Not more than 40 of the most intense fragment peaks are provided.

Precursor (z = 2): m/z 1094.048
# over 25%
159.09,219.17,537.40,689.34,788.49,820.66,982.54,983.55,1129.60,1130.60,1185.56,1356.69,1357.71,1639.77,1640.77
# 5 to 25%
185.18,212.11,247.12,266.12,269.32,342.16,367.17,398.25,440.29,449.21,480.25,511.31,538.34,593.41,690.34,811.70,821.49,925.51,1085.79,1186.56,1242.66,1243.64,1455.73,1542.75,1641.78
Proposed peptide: VFWDPSVNLFGHVGSTTASR[Label:13C(6)15N(4)] (prob. 0.99)
Taxon: Homo sapiens
Measured neutral mass: 2186.081 Da
Fragment assignments:
185.18: y1 +R[Label:13C(6)15N(4)]
689.34: y7
788.49: y8 +V
925.51: y9 +H
982.54: y10 +G
1129.60: y11 +F
1242.66: y12 +L
1356.69: y13 +N
1455.73: y14 +V
1542.75: y15 +S
1639.77: y16 +P
820.66: y16^2+
247.12: b2 +VF
219.17: a2
159.09: imm(W)
690.34: y7 iso1
983.55: y10 iso1
1130.60: y11 iso1
1243.64: y12 iso1
1357.71: y13 iso1
1640.77: y16 iso1

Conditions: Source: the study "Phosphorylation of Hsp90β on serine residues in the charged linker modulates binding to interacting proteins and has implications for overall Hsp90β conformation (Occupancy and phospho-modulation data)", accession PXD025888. The sample was obtained from Homo sapiens. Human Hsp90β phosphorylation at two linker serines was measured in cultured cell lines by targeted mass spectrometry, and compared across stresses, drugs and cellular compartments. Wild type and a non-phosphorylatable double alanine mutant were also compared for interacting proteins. The mass spectrometer used for acquisition was Orbitrap Fusion. The fragment scans are low resolution (about ±0.5 m/z).